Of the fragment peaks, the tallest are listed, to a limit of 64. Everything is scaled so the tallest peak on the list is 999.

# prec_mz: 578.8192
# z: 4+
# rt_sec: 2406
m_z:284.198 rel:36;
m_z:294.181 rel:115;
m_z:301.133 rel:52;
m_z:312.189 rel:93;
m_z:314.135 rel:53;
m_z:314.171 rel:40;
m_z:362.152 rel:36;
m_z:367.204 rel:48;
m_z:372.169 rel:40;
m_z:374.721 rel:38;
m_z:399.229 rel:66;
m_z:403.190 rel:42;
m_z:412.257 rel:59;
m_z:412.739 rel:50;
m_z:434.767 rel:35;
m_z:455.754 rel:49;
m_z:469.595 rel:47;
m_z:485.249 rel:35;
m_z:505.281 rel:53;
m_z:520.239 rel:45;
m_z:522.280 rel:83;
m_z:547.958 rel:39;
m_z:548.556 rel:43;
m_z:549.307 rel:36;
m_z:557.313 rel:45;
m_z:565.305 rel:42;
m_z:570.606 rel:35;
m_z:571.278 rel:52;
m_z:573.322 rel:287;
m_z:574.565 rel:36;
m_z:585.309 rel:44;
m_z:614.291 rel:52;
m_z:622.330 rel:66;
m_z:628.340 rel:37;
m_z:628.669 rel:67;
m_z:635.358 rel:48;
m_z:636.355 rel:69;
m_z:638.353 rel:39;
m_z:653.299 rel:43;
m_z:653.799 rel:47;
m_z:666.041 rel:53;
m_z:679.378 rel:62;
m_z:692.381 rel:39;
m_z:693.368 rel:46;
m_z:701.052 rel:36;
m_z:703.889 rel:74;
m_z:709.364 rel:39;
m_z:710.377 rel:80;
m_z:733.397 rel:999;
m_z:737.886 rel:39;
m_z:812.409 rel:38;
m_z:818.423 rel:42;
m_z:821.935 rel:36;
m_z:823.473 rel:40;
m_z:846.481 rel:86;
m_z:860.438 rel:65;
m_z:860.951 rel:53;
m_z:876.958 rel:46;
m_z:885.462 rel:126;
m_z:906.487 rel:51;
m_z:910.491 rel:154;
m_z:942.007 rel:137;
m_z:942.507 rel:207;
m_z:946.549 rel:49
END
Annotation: {"573.322": "y5", "710.377": "y6 +H", "823.473": "y7 +I", "910.491": "y8 +S", "455.754": "y8++", "505.281": "y9++ +V", "635.358": "y11++ +FL", "703.889": "y12++ +H", "469.595": "y12+++", "885.462": "y15++ +EAY", "942.007": "y16++ +I", "628.340": "y16+++", "666.041": "y17+++ +I", "906.487": "b8", "522.280": "b9++ +H", "692.381": "y6-H2O", "693.368": "y6-NH3", "876.958": "y15-NH3++", "412.257": "b4-H2O", "574.565": "precursor-NH3++++", "314.135": "internal PDT", "314.171": "internal IEA", "628.669": "y16+++ isotope", "942.507": "y16++ isotope"}
Best candidate: SKTIIEAYHFLVSIHPDTIK
P(correct): 99%
Other contenders: none close
Modified residues: none
Monoisotopic mass: 2311.2576 Da
Matched intensity: 39%
Neutral mass: 2311.248 Da

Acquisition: The analysed material came from Flavobacterium sp. F52. Sample conditions: strain: DSM2064 (UW101); material: whole cells; medium: minimal A medium with glucose. The proteins were cleaved with trypsin. Instrument | Orbitrap Fusion.